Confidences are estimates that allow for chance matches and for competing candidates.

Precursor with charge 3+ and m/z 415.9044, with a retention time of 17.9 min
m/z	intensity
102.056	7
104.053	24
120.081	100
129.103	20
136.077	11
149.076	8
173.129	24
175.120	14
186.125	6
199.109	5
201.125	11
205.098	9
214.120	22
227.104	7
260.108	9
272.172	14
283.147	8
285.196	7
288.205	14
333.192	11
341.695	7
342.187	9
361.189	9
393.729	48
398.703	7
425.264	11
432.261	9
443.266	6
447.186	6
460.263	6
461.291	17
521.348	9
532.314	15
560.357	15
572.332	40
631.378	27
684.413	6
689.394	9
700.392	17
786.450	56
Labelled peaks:
102.056	immonium E
120.081	immonium F
129.103	y1-H2O
199.109	int. PE-CO
205.098	b2
214.120	int. GGV
227.104	int. PE
272.172	y5-NH3²⁺
333.192	a4
361.189	b4
393.729	y7²⁺
432.261	a5
443.266	y8²⁺
460.263	b5
461.291	y4
560.357	y5
689.394	y6
786.450	y7
Leading candidate: FGGVVPEVASRK, high, 99%
PTMs: none; Elemental formula: C56H92N16O16; Error: +2.9 ppm; Intensity explained: 56%; Cleavages seen: 6 of 11; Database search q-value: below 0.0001; Precursor neutral mass: 1244.691 Da; Order not shown by the fragments: F1-G2, G3-V4, A9-K12

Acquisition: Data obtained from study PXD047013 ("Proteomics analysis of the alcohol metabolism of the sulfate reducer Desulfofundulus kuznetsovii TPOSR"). Sample organism: Desulfofundulus sp. TPOSR. Cleavage enzyme: trypsin. Fragmentation was carried out by HCD, with Orbitrap Exploris 480 as the instrument.